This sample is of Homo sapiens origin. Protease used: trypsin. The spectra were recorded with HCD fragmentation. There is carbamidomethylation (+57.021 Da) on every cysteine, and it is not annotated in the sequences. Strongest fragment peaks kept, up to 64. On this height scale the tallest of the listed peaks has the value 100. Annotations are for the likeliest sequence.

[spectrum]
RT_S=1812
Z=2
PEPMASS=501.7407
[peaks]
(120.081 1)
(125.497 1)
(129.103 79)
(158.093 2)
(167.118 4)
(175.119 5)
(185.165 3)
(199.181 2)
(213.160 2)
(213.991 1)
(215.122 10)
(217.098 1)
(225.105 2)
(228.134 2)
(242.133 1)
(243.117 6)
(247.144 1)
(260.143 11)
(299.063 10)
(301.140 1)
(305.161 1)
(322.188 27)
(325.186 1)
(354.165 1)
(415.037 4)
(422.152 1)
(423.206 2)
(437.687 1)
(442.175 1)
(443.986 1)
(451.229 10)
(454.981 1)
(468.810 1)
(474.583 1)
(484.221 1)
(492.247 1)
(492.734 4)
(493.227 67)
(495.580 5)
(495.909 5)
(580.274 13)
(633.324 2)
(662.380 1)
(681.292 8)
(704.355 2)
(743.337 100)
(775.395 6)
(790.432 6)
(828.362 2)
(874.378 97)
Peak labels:
| m/z | ion |
|---|---|
| 175.119 | y1 +R |
| 322.188 | y2 +F |
| 451.229 | y3 +E |
| 580.274 | y4 +E |
| 743.337 | y5 +Y |
| 874.378 | y6 +M |
| 260.143 | b2 +KM |
| 423.206 | b3 +Y |
| 681.292 | b5 +EE |
| 828.362 | b6 +F |
| 158.093 | y1-NH3 |
| 305.161 | y2-NH3 |
| 242.133 | b2-H2O |
| 243.117 | b2-NH3 |
| 492.734 | precursor-H2O^2 |
| 493.227 | precursor-NH3^2 |
| 120.081 | immonium F |
Interpretation: KMYEEFR
Conf.: confident
Error: +2.8 ppm | Explained intensity: 69% | Backbone bonds with an ion: 6 of 6 | Protein match: La-related protein 1B (LARP1B, Q659C4) | Measured neutral mass: 1001.467 Da | Order not shown by the fragments: none